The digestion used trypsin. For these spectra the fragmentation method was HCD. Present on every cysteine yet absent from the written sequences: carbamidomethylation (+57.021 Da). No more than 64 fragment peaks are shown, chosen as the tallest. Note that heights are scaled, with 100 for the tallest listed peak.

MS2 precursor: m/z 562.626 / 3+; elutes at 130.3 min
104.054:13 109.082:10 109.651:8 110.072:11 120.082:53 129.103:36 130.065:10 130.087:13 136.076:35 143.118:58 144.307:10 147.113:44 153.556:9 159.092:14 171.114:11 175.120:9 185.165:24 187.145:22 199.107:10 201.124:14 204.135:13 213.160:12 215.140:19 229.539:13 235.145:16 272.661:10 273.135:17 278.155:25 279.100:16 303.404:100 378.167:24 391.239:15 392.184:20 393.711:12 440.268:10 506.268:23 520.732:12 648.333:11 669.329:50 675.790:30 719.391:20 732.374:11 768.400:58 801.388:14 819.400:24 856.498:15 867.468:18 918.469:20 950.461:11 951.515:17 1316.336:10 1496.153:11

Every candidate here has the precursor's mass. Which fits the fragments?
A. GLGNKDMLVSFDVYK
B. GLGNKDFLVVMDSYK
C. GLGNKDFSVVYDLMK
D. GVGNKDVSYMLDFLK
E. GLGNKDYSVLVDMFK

C: GLGNKDFSVVYDLMK.

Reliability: 99%
Annotated peaks:
| m/z | ion |
|---|---|
| 104.054 | imm M |
| 120.082 | imm F |
| 129.103 | y1-18 |
| 130.087 | y1-17 |
| 136.076 | imm Y |
| 143.118 | a2 |
| 147.113 | y1 |
| 171.114 | b2 |
| 278.155 | y2 |
| 279.100 | internal YD |
| 378.167 | internal VYD |
| 391.239 | y3 |
| 392.184 | internal YDL |
| 506.268 | y4 |
| 669.329 | y5 |
| 732.374 | b7 |
| 768.400 | y6 |
| 801.388 | b8-18 |
| 819.400 | b8 |
| 867.468 | y7 |
| 918.469 | b9 |